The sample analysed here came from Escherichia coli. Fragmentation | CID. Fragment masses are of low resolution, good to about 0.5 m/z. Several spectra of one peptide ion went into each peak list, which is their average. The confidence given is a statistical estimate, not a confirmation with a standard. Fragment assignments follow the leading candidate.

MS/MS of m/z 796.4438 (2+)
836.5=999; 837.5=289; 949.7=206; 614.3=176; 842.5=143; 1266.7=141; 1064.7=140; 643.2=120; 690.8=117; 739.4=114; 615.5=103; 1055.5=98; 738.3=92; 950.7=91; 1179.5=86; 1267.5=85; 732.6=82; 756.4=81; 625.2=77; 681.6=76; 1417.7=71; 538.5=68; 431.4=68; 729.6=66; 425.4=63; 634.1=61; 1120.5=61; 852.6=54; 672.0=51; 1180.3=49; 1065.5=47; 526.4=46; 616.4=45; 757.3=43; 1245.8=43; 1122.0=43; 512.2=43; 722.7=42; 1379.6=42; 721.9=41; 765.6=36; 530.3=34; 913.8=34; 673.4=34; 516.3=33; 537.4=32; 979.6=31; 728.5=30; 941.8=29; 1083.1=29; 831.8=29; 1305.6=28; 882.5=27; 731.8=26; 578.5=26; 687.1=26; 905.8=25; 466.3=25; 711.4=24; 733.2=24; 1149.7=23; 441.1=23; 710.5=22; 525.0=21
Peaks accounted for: {"y3": 425.4, "y4": 538.5, "y6": 739.4, "y7": 836.5, "y8": 949.7, "y9": 1064.7, "y10": 1179.5, "y11": 1266.7, "y12++": 690.8, "b6": 643.2, "b7": 756.4, "b13": 1417.7, "b11-H2O": 1149.7, "b7-H2O or y13-H2O++": 738.3, "b7 isotope": 757.3, "y7 isotope": 837.5, "y8 isotope": 950.7, "y9 isotope": 1065.5, "y10 isotope": 1180.3, "y11 isotope": 1267.5}
Top hit: VLLSDDLPSNIHLR, firm
Formula: C70H118N20O22 | Backbone bonds with an ion: 10 of 13 | Protein: Glutathione import ATP-binding protein GsiA (gsiA, P75796) | Protein positions: 580-593 | Organism: Escherichia coli